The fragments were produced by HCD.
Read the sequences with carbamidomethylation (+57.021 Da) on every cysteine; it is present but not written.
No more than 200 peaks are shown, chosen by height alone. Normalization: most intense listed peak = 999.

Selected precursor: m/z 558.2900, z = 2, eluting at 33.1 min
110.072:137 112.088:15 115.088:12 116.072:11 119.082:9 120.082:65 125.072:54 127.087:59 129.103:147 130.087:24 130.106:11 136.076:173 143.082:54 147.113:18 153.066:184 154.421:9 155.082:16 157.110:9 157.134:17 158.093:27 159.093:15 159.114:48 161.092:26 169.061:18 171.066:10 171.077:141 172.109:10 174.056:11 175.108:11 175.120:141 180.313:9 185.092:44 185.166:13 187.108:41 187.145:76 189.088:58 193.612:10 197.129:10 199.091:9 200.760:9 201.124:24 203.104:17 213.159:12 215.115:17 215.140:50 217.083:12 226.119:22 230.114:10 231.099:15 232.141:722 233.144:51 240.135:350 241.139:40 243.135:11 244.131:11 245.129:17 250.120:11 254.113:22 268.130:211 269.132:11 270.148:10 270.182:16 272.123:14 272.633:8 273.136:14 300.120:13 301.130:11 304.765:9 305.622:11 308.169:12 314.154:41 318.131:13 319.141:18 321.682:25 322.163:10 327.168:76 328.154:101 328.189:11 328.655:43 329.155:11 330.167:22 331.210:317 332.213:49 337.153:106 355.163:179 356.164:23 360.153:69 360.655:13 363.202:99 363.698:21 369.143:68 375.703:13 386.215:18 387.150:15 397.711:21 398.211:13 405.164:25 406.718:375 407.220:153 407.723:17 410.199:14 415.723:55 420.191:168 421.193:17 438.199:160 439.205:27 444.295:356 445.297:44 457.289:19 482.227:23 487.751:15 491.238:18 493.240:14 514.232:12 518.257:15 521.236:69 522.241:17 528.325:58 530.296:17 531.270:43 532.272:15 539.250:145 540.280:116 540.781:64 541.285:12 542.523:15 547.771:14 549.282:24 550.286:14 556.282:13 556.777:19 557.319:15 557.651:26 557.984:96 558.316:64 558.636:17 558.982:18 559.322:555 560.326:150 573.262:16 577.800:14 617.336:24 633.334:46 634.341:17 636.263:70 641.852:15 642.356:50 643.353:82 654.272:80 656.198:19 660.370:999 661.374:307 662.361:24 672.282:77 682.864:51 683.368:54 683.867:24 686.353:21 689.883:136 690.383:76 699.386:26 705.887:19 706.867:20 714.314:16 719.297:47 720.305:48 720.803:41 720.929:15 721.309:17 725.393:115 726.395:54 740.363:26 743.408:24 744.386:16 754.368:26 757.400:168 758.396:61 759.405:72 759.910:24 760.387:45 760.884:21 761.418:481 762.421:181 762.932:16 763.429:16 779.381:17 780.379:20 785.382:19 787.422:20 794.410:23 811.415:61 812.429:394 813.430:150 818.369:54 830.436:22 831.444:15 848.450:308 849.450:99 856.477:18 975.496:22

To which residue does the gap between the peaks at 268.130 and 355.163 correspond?
Gap 87.033: serine (S), residue mass 87.032.

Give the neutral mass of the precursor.
1114.565 Da, calculated as (m/z − 1.00728) × 2.

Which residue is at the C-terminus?
Arginine (R).

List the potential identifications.
(pyro)-QGVSTTDLVGR
Confidence: very strong, 99%
Also possible: none in contention

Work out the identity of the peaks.
112.088 imm. R-NH3; 157.110 y1-H2O; 158.093 y1-NH3; 159.114 int VS-CO; 161.092 int ST-CO; 169.061 b2; 171.077 int ST-H2O; 175.108 int TT-CO; 175.120 y1; 185.092 int TT-H2O; 185.166 int LV-CO; 187.108 int VS; 189.088 int ST; 203.104 int TT; 213.159 int LV; 215.115 y2-NH3; 217.083 int TD; 226.119 int GVS-H2O; 232.141 y2; 233.144 y2 13C; 240.135 a3; 241.139 a3 13C; 244.131 int GVS; 250.120 b3-H2O; 268.130 b3; 269.132 b3 13C; 270.182 int LVG; 300.120 int TTD-H2O; 318.131 int TTD; 321.682 y6-H2O 2+; 327.168 a4; 328.189 int DLV; 330.167 int TDL; 331.210 y3; 332.213 y3 13C; 337.153 b4-H2O; 355.163 b4; 356.164 b4 13C; 405.164 int STTD; 415.723 y8-H2O 2+; 438.199 b5-H2O; 439.205 b5-H2O 13C; 444.295 y4; 445.297 y4 13C; 539.250 b6-H2O; 549.282 precursor-H2O 2+; 642.356 y6-H2O; 654.272 b7-H2O; 660.370 y6; 661.374 y6 13C; 672.282 b7; 743.408 y7-H2O; 744.386 y7-NH3; 761.418 y7; 762.421 y7 13C; 763.429 y7 13C2; 830.436 y8-H2O; 831.444 y8-H2O 13C; 848.450 y8; 849.450 y8 13C